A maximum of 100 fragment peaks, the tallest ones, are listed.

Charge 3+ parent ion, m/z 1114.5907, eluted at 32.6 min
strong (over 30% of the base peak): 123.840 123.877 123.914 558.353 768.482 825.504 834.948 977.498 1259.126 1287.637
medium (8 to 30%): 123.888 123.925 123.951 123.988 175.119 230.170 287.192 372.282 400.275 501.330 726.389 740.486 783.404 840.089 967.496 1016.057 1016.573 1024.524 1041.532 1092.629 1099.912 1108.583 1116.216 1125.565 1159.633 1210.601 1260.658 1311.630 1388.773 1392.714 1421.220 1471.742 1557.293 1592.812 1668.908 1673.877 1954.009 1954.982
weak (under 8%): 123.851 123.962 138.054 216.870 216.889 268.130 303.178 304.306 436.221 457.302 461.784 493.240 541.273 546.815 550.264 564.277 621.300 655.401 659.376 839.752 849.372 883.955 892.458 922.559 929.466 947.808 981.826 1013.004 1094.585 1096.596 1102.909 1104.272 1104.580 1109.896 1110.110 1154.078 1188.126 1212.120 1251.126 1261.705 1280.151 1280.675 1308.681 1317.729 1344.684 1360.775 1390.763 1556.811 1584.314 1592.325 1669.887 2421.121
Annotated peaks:
834.948	y16(2+)
825.504	b7
977.498	y19(2+)
768.482	b6
1259.126	y26(2+)
1287.637	y27(2+)
558.353	b4
1125.565	y13
1108.583	prec-H2O(3+)
501.330	b3
400.275	b2
1388.773	b14
230.170	cleaved tag
1673.877	b17
740.486	a6
1392.714	b27(2+)
1421.220	b28(2+)
1210.601	y25(2+)
1041.532	y21(2+)
175.119	y1
1024.524	y12
1092.629	b10
1954.009	y19
967.496	y11
783.404	y9
1471.742	y31(2+)
1016.057	b18(2+)
287.192	b1
726.389	y8
1311.630	y15
1159.633	b21(2+)
1668.908	y16
372.282	a2
493.240	int. PP[Oxidation]GPAG
1584.314	b32(2+)
1154.078	y24(2+)
1013.004	y20(2+)
922.559	b8
1188.126	b22(2+)
655.401	b5
1317.729	b13
541.273	y6-NH3
1308.681	b25(2+)
268.130	int. GPP[Oxidation]
892.458	y17(2+)
303.178	y3
436.221	int. PP[Oxidation]GPA
1360.775	a14
883.955	y17-NH3(2+)
Top candidate: [TMT6plex]-GLTGPIGPP[Oxidation]GPAGAP[Oxidation]GDK[TMT6plex]GETGPSGPAGPTGAR (prob. 0.75)
Observed mass: 3340.750 Da

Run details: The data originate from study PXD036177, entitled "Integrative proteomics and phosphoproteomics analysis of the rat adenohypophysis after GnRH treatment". Biological source: Rattus norvegicus. Sample details: material: adenohypophysis; multiplexed conditions: negative control and GnRH (gonadorelin) treated. Proteins were subjected to digestion with trypsin. Peptides were fragmented with HCD and the spectra were recorded on Q Exactive HF.